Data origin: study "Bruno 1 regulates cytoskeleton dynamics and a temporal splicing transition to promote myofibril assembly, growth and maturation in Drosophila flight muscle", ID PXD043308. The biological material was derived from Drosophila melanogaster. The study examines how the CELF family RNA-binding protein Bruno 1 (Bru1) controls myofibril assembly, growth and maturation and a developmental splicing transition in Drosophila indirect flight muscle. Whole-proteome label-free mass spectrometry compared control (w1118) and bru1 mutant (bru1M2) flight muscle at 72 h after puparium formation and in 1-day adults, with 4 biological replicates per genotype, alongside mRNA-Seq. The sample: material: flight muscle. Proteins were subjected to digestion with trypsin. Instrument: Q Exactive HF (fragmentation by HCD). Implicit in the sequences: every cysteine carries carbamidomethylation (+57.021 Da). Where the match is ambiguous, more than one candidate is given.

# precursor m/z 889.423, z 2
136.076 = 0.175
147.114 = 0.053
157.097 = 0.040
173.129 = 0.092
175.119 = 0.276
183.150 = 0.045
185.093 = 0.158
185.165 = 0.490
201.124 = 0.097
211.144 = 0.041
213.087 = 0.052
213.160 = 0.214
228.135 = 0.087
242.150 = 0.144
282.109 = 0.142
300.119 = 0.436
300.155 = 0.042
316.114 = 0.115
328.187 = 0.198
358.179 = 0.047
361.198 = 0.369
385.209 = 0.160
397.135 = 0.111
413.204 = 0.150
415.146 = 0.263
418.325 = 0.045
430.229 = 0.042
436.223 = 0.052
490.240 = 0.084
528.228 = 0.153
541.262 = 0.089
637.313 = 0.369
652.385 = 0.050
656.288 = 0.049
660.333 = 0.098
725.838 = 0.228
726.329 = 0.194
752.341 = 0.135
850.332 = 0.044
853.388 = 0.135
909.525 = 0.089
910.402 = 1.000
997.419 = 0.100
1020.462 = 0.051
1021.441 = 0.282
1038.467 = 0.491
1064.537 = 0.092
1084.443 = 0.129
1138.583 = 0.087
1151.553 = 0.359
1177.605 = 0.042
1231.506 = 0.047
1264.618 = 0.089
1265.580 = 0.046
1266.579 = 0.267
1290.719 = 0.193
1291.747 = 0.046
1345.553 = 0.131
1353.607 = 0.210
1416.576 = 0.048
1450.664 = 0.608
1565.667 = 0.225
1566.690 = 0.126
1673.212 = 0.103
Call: LVDPSDLQGTDFEWR
How sure: firm
Calculated monoisotopic mass: 1776.8319 Da | Backbone bonds with an ion: 13 of 14 | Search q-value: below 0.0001 | Protein's organism: Drosophila melanogaster | Residues whose order the peaks leave open: L1-V2
Fragment ions: internal PS-CO = 157.097; y1+ = 175.119; internal PS = 185.093; a2+ = 185.165; internal DP = 213.087; b2+ = 213.160; internal LQ = 242.150; internal DPS-H2O = 282.109; internal DPS = 300.119; b3+ = 328.187; y2+ = 361.198; internal PSDL = 413.204; internal DPSD = 415.146; y3+ = 490.240; internal PSDLQ = 541.262; y4+ = 637.313; y12++ = 725.838; y5+ = 752.341; y6+ = 853.388; y7+ = 910.402; y8-H2O+ = 1020.462; y8-NH3+ = 1021.441; y8+ = 1038.467; y9+ = 1151.553; y10+ = 1266.579; y11+ = 1353.607; y12+ = 1450.664; y13+ = 1565.667